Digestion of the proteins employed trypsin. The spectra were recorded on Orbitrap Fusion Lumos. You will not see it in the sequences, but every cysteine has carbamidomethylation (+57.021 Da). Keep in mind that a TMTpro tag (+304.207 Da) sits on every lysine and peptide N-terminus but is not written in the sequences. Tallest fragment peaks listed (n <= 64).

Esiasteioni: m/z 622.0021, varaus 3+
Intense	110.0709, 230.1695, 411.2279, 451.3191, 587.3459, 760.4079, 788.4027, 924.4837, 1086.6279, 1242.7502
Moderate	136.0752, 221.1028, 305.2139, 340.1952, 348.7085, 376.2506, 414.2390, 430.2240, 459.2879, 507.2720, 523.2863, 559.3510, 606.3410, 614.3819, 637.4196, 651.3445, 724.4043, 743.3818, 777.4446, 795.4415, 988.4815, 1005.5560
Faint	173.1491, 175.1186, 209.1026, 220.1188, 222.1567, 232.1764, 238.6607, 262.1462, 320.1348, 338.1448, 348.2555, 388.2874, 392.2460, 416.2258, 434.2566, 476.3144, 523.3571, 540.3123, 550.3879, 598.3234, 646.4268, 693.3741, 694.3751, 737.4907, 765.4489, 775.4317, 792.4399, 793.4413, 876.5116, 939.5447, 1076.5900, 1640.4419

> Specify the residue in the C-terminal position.
Lysine (K).

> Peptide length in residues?
Number of residues: 10.

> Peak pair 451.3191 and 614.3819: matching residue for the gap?
The difference is 163.0628, which corresponds to tyrosine (Y), residue mass 163.0633.

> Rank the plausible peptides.
AM[Oxidation]QHAEVYYK (0.99)

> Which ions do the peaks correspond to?
y1 at 451.32 | y2 at 614.38 | y3 at 777.44 | y4 at 876.51 | y5 at 1005.56 | y6 at 1076.59 | b1 at 376.25 | b2 at 523.29 | b3 at 651.34 | b4 at 788.40 | b5++ at 430.22 | b6 at 988.48 | y7-H2O++ at 598.32 | b2-CH4SO at 459.29 | b3-CH4SO at 587.35 | b4-CH4SO at 724.40 | b5-CH4SO at 795.44 | b6-CH4SO at 924.48 | a1 at 348.26 | a4 at 760.41 | int. HAE-H2O at 320.13 | int. HAE at 338.14 | imm. H at 110.07 | imm. Y at 136.08 | intact tag at 305.21

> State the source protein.
Protein PBDC1 (Pbdc1, Q9D0B6), residues 43 to 52.

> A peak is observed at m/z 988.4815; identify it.
What appears at m/z 988.4815 is b6, namely the first 6 residues (AMQHAE), charge 1+.